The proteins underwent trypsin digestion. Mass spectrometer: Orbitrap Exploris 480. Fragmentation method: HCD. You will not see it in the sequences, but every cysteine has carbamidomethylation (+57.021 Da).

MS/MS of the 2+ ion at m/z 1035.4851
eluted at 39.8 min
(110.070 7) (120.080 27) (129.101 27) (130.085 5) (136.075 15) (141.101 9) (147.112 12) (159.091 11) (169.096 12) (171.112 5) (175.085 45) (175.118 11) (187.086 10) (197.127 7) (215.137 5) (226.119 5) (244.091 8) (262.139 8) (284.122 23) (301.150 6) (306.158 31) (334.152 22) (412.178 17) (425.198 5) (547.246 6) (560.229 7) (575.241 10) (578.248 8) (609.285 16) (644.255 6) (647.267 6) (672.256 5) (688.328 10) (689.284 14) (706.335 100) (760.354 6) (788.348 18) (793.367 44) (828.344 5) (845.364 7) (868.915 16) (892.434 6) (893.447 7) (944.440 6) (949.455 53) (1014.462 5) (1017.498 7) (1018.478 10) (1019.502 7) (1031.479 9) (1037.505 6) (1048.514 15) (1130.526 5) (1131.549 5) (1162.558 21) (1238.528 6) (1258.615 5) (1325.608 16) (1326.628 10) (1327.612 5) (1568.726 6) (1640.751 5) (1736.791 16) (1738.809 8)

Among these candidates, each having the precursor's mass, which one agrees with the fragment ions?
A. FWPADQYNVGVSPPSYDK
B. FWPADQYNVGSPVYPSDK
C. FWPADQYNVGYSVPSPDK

A = FWPADQYNVGVSPPSYDK.

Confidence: firm
Explained peaks:
mz,ion
120.080,imm F
129.101,y1-H2O
130.085,y1-NH3
136.075,imm Y
141.101,internal-PA-CO
147.112,y1
159.091,imm W
169.096,internal-PA
244.091,internal-DQ
262.139,y2
284.122,internal-PAD
306.158,a2
334.152,b2
412.178,internal-PADQ
425.198,y3
560.229,internal-PPSYD
575.241,internal-PADQY
609.285,y5
688.328,y6-H2O
689.284,internal-PADQYN
706.335,y6
793.367,y7
868.915,y16^2+
892.434,y8
949.455,y9
1031.479,y10-NH3
1048.514,y10
1162.558,y11
1325.608,y12
1568.726,y14
1736.791,y16